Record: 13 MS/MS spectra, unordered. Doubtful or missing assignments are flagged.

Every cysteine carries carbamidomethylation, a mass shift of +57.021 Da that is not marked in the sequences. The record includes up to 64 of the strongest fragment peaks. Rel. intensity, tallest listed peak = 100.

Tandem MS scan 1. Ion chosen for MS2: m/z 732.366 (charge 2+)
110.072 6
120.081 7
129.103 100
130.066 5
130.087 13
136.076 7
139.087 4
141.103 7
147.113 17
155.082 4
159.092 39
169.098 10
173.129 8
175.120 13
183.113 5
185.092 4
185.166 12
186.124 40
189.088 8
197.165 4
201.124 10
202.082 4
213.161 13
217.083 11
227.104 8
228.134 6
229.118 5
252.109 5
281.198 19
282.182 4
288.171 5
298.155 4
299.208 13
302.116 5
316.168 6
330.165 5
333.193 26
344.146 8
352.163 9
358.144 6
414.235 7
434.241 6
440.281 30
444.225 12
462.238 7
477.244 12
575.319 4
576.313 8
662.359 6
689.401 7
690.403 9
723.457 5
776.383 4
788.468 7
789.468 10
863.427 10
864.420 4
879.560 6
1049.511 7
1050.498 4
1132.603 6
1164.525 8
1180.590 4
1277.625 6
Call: GKLDWSNSLEWK as its M+1 isotope [99%]
Mods: none; Chemical formula: C67H99N17O20; Share of listed intensity explained: 52%; Order not shown by the fragments: G1-K2, S6-S8
Labelled peaks:
129.103: y1-H2O
130.087: y1-NH3
147.113: y1
159.092: imm. W
169.098: b2-NH3
186.124: b2
281.198: b3-H2O
282.182: b3-NH3
299.208: b3
316.168: y2-NH3
330.165: int. SLE
333.193: y2
414.235: b4
444.225: y3-H2O
462.238: y3
575.319: y4
863.427: y7
1049.511: y8
1164.525: y9
1277.625: y10

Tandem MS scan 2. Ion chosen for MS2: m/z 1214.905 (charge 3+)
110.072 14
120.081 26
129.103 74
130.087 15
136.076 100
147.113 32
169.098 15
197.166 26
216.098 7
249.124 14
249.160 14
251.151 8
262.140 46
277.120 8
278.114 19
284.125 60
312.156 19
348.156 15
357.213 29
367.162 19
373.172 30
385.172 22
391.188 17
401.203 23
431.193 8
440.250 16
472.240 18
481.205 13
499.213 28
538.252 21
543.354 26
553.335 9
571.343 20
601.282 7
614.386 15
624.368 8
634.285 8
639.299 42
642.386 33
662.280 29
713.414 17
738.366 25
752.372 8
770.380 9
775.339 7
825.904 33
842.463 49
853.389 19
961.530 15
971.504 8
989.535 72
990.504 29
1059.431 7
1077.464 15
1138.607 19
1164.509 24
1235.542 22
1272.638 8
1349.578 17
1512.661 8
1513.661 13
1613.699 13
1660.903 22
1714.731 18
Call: KIDTLAAEFPADTNYLYTTYNASSHDVTFEDK as its M+2 isotope [98%]
Mods: none; Chemical formula: C163H238N38O57; Share of listed intensity explained: 82%; Order not shown by the fragments: K1-D3, T4-L5, P10-D12, T13-Y15, L16-Y17, S24-H25
Labelled peaks:
110.072: imm. H
120.081: imm. F
129.103: y1-H2O
130.087: y1-NH3
136.076: imm. Y
147.113: y1
169.098: int. PA
216.098: int. TN
249.124: int. TF
262.140: y2
277.120: int. EF
278.114: int. NY
284.125: int. PAD
348.156: int. AEF
357.213: b3
373.172: y3-H2O
385.172: int. PADT
391.188: y3
401.203: int. DTLA
431.193: int. FPAD
440.250: b4-H2O
499.213: int. PADTN
538.252: y4
553.335: b5-H2O
571.343: b5
614.386: a6
624.368: b6-H2O
639.299: y5
642.386: b6
662.280: int. PADTNY
713.414: b7
738.366: y6
825.904: b15²⁺
842.463: b8
853.389: y7
961.530: a9
971.504: b9-H2O
989.535: b9
1077.464: y9
1164.509: y10
1235.542: y11
1272.638: b12
1349.578: y12
1512.661: y13
1513.661: y13 isotope
1613.699: y14
1714.731: y15

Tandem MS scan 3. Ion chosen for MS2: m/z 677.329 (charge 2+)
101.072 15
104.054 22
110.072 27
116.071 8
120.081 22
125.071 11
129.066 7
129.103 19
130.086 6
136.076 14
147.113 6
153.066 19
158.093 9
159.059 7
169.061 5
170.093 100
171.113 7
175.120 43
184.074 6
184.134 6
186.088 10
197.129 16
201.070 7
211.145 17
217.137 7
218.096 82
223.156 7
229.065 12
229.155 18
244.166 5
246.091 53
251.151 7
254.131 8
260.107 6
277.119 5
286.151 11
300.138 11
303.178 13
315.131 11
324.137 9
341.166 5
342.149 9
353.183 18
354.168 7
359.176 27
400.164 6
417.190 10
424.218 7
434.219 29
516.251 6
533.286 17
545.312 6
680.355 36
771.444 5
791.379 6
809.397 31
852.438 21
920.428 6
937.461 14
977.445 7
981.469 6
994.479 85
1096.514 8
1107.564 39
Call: NMLGQEFVMQR as its M+1 isotope [99%]
Mods: none; Chemical formula: C57H93N17O17S2; Share of listed intensity explained: 59%; Order not shown by the fragments: N1-M2
Labelled peaks:
101.072: imm. Q
104.054: imm. M
120.081: imm. F
158.093: y1-NH3
171.113: int. LG
175.120: y1
186.088: int. GQ
218.096: a2
229.065: b2-NH3
246.091: b2
260.107: int. MQ
277.119: int. EF
286.151: y2-NH3
303.178: y2
315.131: int. GQE
341.166: b3-H2O
342.149: b3-NH3
359.176: b3
417.190: y3-NH3
434.219: y3
533.286: y4
680.355: y5
809.397: y6
920.428: y7-NH3
937.461: y7
977.445: y8-NH3
994.479: y8
1107.564: y9

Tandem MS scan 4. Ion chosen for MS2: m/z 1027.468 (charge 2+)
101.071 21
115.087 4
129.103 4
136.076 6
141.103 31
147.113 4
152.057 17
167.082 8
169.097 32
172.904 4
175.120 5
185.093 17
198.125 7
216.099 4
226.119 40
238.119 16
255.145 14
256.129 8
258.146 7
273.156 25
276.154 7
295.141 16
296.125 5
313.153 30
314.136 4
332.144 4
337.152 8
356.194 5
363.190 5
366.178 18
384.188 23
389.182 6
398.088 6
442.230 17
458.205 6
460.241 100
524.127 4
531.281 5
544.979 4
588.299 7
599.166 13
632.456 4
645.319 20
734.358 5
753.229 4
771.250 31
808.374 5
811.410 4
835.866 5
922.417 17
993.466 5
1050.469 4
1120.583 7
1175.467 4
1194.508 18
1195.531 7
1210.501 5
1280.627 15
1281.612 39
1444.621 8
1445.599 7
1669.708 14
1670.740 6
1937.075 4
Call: APSQPQYSGSGAGGYGGAPSEK as its M+1 isotope [65%]; alternatively APSQPQ[Deamidated]YSGSGAGGYGGAPSEK [35%]
The 1 Da shift has two readings: isotope or deamidation.
Labelled peaks, taking the likeliest candidate:
101.071: imm. Q
129.103: y1-H2O
136.076: imm. Y
141.103: a2
147.113: y1
167.082: int. PS-H2O
169.097: b2
185.093: int. PS
198.125: int. QP-CO
216.099: int. SQ
226.119: int. QP
238.119: b3-H2O
256.129: b3
258.146: y2-H2O
276.154: y2
295.141: int. PSQ-H2O
296.125: int. PSE-H2O
313.153: int. PSQ
314.136: int. PSE
356.194: a4
363.190: y3
366.178: b4-H2O
384.188: b4
389.182: int. PQY
442.230: y4-H2O
460.241: y4
531.281: y5
588.299: y6
645.319: y7
808.374: y8
922.417: y10
993.466: y11
1050.469: y12
1444.621: y16

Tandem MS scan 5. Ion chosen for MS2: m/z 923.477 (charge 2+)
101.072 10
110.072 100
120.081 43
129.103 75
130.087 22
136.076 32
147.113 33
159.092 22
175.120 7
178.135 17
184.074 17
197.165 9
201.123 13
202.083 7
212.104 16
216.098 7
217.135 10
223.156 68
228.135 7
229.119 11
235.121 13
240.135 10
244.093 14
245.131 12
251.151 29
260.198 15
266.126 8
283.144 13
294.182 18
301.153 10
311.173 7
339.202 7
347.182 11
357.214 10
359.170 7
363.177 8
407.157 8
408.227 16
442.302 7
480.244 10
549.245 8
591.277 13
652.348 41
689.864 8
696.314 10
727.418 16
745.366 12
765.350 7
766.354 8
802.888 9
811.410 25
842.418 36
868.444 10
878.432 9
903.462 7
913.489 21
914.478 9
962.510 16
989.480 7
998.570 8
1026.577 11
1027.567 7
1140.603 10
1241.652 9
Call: KLDLEAWFPHQGEFK as its M+1 isotope [99%]
Mods: none; Chemical formula: C88H125N21O23; Share of listed intensity explained: 41%; Order not shown by the fragments: K1-D3, L4-W7, H10-Q11, G12-E13
Labelled peaks:
101.072: imm. Q
110.072: imm. H
120.081: imm. F
129.103: y1-H2O
130.087: y1-NH3
147.113: y1
159.092: imm. W
294.182: y2
339.202: b3-H2O
357.214: b3
363.177: int. PHQ
480.244: y4
549.245: int. PHQGE
591.277: y5-NH3
696.314: int. PHQGEF
745.366: y6
842.418: y7
989.480: y8

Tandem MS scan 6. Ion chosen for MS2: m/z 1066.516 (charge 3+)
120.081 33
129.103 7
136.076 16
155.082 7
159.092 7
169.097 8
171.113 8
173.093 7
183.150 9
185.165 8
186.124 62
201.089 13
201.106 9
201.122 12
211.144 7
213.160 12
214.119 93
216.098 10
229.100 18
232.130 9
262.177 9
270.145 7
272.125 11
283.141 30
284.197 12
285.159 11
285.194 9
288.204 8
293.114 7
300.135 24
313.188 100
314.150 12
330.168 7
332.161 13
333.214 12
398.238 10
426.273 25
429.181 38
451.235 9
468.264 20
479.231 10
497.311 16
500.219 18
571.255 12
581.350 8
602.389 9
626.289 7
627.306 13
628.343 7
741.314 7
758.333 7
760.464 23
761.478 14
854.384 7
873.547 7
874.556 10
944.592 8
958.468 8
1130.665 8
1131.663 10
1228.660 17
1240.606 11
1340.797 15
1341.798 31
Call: DLTNGGAEIEVTAPMAEAALPGQPSFFFTNV as its M+3 isotope [40%]; alternatively DLTN[Deamidated]GGAEIEVTAPMAEAALPGQPSFFFTNV as its M+2 isotope [15%]; alternatively anything else [45%]
The 1 Da shift has two readings: isotope or deamidation.
Labelled peaks, taking the likeliest candidate:
120.081: imm. F
201.122: a2
214.119: y2-H2O
232.130: y2
330.168: b3
741.314: b8-NH3
758.333: b8
854.384: b9-NH3
958.468: y8
1240.606: y11

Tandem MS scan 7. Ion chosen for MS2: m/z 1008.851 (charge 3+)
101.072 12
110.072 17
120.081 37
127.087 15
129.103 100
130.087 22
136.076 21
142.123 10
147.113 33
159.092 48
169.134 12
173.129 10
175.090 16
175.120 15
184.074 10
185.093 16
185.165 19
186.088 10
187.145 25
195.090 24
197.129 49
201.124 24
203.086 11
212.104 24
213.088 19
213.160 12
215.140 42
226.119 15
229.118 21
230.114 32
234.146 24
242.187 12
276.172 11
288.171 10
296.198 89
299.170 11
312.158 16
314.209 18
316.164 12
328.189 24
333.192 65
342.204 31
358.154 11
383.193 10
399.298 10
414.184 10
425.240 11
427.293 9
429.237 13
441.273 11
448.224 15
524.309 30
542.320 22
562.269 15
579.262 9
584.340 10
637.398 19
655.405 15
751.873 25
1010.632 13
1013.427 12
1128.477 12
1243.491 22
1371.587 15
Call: LTVIDLLKNPDVALFKDDNSSYNDWK as its M+1 isotope [98%]
Mods: none; Chemical formula: C137H211N33O44; Share of listed intensity explained: 77%; Order not shown by the fragments: L1-T2, L7-N9, P10-F15, N19-Y22
Labelled peaks:
120.081: imm. F
129.103: y1-H2O
130.087: y1-NH3
136.076: imm. Y
147.113: y1
159.092: imm. W
173.129: int. TV-CO
185.093: int. PD-CO
185.165: int. VI-CO
187.145: a2
197.129: b2-H2O
201.124: int. TV
212.104: int. NP
213.088: int. PD
213.160: int. VI
215.140: b2
229.118: int. ID
242.187: int. LK
276.172: int. FK
296.198: b3-H2O
312.158: int. PDV
314.209: b3
316.164: y2-NH3
328.189: int. VID
333.192: y2
342.204: int. IDL
383.193: int. PDVA
399.298: a4
427.293: b4
429.237: int. TVID
441.273: int. VIDL
448.224: y3
524.309: b5-H2O
542.320: b5
562.269: y4
637.398: b6-H2O
655.405: b6
1010.632: b9
1013.427: y8
1128.477: y9
1243.491: y10
1371.587: y11

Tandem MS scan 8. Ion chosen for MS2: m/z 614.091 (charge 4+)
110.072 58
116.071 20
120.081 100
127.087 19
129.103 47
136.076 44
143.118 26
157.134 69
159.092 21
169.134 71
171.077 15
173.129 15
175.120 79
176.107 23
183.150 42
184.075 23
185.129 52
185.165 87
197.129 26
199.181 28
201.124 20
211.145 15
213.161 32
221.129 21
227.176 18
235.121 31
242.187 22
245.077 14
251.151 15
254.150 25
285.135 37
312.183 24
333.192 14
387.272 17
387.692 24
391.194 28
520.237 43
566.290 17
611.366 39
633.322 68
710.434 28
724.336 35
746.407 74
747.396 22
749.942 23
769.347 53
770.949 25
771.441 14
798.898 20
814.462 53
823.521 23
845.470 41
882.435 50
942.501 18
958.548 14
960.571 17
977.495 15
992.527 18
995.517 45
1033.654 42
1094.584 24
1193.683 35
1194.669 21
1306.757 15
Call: LASTPVDDLPHICPLLVSHVLR as its M+1 isotope [99%]
Mods: only the fixed ones; Chemical formula: C110H182N30O31S; Share of listed intensity explained: 25%; Order not shown by the fragments: L1-A2, S3-V6, D7-L9, P10-H11, P14-L15, S18-H19, V20-L21
Labelled peaks:
110.072: imm. H
157.134: a2
175.120: y1
185.129: b2
254.150: b3-H2O
387.272: y3
611.366: y5
710.434: y6
770.949: y13²⁺
823.521: y7
942.501: y16²⁺
1033.654: y9
1193.683: y10
1306.757: y11

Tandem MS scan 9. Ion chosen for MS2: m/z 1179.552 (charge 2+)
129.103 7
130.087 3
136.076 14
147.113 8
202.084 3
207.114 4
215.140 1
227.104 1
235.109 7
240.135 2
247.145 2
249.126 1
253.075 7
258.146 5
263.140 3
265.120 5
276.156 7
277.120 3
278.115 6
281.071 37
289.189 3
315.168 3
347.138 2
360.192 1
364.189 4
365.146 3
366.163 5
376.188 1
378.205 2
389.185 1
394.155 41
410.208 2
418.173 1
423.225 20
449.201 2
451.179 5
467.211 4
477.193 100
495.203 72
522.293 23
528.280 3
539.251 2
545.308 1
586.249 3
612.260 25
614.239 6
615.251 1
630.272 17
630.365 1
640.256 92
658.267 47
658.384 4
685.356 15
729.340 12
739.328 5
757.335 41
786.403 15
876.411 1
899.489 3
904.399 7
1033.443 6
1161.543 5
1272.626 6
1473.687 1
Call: YAYN[Deamidated]SLTANSPEMEQLQQAAK [35%]; alternatively YAYNSLTANSPEMEQLQQAAK as its M+1 isotope [15%]; alternatively YAYNSLTAN[Deamidated]SPEMEQLQQAAK [5%]; alternatively anything else [45%]
The 1 Da shift has two readings: isotope or deamidation.
Labelled peaks, taking the likeliest candidate:
129.103: y1-H2O
130.087: y1-NH3
136.076: imm. Y
147.113: y1
207.114: a2
235.109: b2
289.189: y3
528.280: y5-NH3
545.308: y5
658.384: y6
1272.626: y11
1473.687: y13

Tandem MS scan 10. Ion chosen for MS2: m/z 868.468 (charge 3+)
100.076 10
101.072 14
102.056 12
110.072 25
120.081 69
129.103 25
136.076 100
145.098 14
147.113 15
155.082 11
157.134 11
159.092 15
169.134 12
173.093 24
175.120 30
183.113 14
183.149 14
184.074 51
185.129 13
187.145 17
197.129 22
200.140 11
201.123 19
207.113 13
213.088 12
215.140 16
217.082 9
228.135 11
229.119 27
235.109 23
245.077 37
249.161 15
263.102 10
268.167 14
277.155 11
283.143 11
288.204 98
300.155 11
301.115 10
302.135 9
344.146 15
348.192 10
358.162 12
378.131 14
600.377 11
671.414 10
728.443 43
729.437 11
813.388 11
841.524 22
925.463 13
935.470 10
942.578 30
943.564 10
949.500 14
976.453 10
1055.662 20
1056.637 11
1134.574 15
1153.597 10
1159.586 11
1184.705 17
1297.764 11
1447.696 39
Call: ATIDEVDFDIDALELTLGASIRPK as its M+1 isotope [90%]
Mods: none; Chemical formula: C115H188N28O40; Share of listed intensity explained: 32%; Order not shown by the fragments: A1-T2, I3-A12, S20-P23
Labelled peaks:
102.056: imm. E
120.081: imm. F
129.103: y1-H2O
145.098: a2
147.113: y1
155.082: b2-H2O
173.093: b2
268.167: b3-H2O
300.155: int. IDA
344.146: int. DEV
358.162: int. IDE
378.131: int. DFD
600.377: y5
671.414: y6
728.443: y7
841.524: y8
942.578: y9
1055.662: y10
1184.705: y11
1297.764: y12

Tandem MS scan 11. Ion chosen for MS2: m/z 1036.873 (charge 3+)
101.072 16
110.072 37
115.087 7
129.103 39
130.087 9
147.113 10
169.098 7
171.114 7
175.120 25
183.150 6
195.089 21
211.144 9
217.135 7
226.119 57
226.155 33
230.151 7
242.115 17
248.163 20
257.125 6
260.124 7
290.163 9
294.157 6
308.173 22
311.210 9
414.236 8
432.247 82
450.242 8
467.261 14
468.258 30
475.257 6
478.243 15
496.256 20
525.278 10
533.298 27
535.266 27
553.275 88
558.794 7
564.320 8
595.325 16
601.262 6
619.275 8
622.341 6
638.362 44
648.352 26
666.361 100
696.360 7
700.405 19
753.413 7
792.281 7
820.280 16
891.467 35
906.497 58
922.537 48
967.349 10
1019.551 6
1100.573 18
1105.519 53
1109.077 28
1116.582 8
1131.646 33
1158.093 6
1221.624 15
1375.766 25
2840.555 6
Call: TGTVHGIPQPAGLQQCSPFPKPLYTPSTK as its M+1 isotope [99%]
Mods: only the fixed ones; Chemical formula: C140H219N37O41S; Share of listed intensity explained: 82%; Order not shown by the fragments: T1-T3, V4-H5, P8-Q9, P10-G12, L13-S17, P18-F19, P20-K21, P22-L23, P26-S27
Labelled peaks:
101.072: imm. Q
110.072: imm. H
129.103: y1-H2O
130.087: y1-NH3
147.113: y1
169.098: int. PA
171.114: int. GI
183.150: int. IP-CO
195.089: int. HG
211.144: int. IP
226.119: int. PQ
226.155: int. PK
230.151: y2-H2O
242.115: b3-H2O
248.163: y2
257.125: int. QQ
260.124: b3
294.157: int. VHG
308.173: int. HGI
414.236: y4-H2O
432.247: y4
467.261: int. PAGLQ
468.258: a5
475.257: int. PLYT
478.243: b5-H2O
496.256: b5
525.278: a6
533.298: y5
535.266: b6-H2O
553.275: b6
558.794: b12²⁺
564.320: int. PQPAGL
595.325: int. PAGLQQ
638.362: a7
648.352: b7-H2O
666.361: b7
696.360: y6
700.405: int. PKPLYT
891.467: b9
906.497: y8
1100.573: y20-NH3²⁺
1109.077: y20²⁺
1116.582: b12
1131.646: y10
1221.624: y22²⁺
1375.766: y12

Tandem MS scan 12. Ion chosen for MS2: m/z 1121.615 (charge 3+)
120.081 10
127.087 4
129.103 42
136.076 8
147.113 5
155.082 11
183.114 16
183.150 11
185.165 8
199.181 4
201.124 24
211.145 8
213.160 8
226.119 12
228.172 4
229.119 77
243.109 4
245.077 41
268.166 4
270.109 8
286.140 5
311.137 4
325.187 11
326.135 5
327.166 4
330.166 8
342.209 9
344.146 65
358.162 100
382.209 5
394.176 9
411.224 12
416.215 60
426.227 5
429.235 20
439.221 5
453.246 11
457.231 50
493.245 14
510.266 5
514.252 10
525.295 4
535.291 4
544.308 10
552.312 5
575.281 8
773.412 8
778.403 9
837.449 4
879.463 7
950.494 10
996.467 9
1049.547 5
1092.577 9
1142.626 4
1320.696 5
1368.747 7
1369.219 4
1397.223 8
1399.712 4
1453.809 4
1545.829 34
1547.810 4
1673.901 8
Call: IDEVLGPLNQVYFTVKPQTGIVATSFKPGDK as its M+1 isotope [45%]; alternatively IDEVLGPLN[Deamidated]QVYFTVKPQTGIVATSFKPGDK [35%]; alternatively IDEVLGPLNQ[Deamidated]VYFTVKPQTGIVATSFKPGDK [10%]
The 1 Da shift has two readings: isotope or deamidation.
Labelled peaks, taking the likeliest candidate:
120.081: imm. F
127.087: int. GP-CO
129.103: y1-H2O
136.076: imm. Y
147.113: y1
155.082: int. GP
183.150: int. PL-CO
185.165: int. VL-CO
201.124: a2
211.145: int. PL
213.160: int. VL
226.119: int. PQ
228.172: int. VK
229.119: b2
243.109: int. NQ
245.077: int. DE
268.166: int. LGP
270.109: int. PGD
311.137: int. YF
325.187: int. PLN
326.135: int. DEV-H2O
327.166: int. PQT
330.166: a3
344.146: int. DEV
358.162: b3
382.209: int. GPLN
416.215: y4
429.235: a4
439.221: b4-H2O
453.246: int. PLNQ
457.231: b4
525.295: y10²⁺
544.308: y5
552.312: b5-H2O
773.412: y15²⁺
778.403: y7
837.449: y16²⁺
879.463: y8
950.494: y9
1049.547: y10
1092.577: y20²⁺
1320.696: y13
1545.829: y15
1673.901: y16

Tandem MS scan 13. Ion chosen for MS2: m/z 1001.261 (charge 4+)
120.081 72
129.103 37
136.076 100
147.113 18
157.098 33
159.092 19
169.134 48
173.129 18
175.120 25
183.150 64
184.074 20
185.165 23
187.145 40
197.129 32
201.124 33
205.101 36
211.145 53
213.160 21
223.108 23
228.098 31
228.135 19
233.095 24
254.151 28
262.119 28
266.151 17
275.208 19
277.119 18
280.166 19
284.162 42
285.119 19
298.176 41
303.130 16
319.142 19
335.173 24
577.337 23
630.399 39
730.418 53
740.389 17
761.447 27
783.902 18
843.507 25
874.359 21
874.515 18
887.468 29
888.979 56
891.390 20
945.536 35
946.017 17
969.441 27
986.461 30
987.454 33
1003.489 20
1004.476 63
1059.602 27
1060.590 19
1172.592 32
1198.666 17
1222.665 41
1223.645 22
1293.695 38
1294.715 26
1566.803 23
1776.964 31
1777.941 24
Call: TMSNTELNLPVSSASYGSASILPISWAYNALMGGAGLKK as its M+2 isotope [90%]
Mods: none; Chemical formula: C177H283N45O56S2; Share of listed intensity explained: 48%; Order not shown by the fragments: T1-M2, S3-N8, P10-I21, P23-I24, N29-A30, G33-L37
Labelled peaks:
129.103: y1-H2O
136.076: imm. Y
147.113: y1
159.092: imm. W
205.101: a2
233.095: b2
266.151: int. PVS-H2O
275.208: y2
280.166: int. PIS-H2O
284.162: int. PVS
285.119: int. SNT-H2O
298.176: int. PIS
303.130: int. SNT
630.399: y7
740.389: y14²⁺
761.447: y8
783.902: y15²⁺
874.359: b8-NH3
874.515: y9
888.979: y17²⁺
891.390: b8
945.536: y18²⁺
986.461: b9-H2O
987.454: b9-NH3
1004.476: b9
1059.602: y11
1222.665: y12
1293.695: y13
1566.803: y15
1776.964: y17

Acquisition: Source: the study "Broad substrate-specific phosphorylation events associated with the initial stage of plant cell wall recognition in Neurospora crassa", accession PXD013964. Sample: Neurospora crassa. Sample conditions: strain: FGSC 2489; genotype: wild type; medium: Vogel's salts, pre-grown on 2% sucrose; treatment: cellobiose; dose: 0.5%; time: 2 minute. The proteins had been digested by trypsin. For these measurements the instrument was Q Exactive.